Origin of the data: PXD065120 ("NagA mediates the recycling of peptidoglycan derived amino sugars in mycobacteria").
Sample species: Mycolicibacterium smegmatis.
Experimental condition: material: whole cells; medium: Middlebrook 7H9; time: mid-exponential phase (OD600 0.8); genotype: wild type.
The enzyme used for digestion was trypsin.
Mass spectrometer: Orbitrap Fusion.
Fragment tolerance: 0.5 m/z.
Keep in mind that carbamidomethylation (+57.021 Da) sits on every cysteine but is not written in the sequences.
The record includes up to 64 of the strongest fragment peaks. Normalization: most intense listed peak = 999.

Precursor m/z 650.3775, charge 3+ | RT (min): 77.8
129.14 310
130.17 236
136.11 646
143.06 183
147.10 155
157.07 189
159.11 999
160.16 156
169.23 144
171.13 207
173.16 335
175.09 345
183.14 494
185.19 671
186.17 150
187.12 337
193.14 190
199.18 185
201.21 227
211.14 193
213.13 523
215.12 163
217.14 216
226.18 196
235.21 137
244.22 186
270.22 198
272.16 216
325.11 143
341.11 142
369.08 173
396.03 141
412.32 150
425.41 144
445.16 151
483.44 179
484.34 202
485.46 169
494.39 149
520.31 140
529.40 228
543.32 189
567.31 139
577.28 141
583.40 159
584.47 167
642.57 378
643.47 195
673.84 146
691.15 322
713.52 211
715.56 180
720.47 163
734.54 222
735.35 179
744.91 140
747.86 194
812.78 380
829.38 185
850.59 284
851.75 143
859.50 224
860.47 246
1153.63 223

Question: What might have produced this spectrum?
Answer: IVLGVSGGLDSTHALIVAAR
Probability correct: 99%
Other candidates: none found

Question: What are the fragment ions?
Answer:
* 159.11 = y3^2+
* 185.19 = a2
* 213.13 = b2
* 812.78 = y17^2+
* 642.57 = y6
* 175.09 = y1
* 691.15 = y14^2+
* 850.59 = y8
* 529.40 = y5
* 1153.63 = y11
* 734.54 = y15^2+
* 713.52 = y7
* 643.47 = y6 iso1
* 157.07 = y1-18
* 851.75 = y8 iso1
* 577.28 = y11^2+